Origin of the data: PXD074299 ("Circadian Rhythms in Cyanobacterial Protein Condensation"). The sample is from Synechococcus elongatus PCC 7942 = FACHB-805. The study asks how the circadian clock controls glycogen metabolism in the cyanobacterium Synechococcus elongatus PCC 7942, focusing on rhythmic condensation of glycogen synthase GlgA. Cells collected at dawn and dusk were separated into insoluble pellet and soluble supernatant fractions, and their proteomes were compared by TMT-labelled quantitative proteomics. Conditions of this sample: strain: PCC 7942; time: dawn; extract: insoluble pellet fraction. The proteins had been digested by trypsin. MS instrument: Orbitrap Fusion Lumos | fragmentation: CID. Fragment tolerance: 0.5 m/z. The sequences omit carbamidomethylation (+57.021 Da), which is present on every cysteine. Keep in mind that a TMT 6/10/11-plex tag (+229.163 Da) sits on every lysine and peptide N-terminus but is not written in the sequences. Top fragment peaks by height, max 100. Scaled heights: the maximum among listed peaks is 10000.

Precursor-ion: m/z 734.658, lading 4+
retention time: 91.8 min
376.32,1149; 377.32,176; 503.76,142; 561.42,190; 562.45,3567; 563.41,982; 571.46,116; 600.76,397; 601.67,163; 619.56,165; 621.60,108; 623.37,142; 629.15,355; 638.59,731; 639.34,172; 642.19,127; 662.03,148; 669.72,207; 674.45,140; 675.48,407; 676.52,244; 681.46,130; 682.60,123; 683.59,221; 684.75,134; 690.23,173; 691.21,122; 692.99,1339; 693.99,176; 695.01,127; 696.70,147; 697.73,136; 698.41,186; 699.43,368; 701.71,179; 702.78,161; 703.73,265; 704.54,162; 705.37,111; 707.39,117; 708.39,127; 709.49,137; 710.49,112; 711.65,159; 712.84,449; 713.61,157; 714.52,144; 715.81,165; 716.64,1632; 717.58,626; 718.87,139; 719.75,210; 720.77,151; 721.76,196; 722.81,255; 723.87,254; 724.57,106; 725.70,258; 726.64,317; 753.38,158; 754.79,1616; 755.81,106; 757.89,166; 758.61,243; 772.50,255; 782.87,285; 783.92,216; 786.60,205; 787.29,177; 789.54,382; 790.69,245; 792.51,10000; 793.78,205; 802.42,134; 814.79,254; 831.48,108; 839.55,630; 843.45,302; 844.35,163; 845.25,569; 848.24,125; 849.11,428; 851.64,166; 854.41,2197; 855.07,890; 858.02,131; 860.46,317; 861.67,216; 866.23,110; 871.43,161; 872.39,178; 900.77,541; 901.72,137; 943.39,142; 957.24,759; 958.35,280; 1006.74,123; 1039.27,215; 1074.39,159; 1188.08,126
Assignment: LVEAGHHDELLALDGLYANLWK - 0.99
PTMs: only the fixed ones | Bond coverage: 7 of 21 | Observed mass: 2934.603 Da | Stretches of unproven order: L1-G5, H6-L16
What each peak is: y1 = 376.32; y1 isotope = 377.32; y2 = 562.45; y2 isotope = 563.41; y3 = 675.48; b17³⁺ = 692.99; b5 = 699.43; b18³⁺ = 716.64; b19³⁺ = 754.79; y4-NH3 = 772.50; y4 = 789.54; y4 isotope = 790.69; b20³⁺ = 792.51; b21³⁺ = 854.41; b16²⁺ = 957.24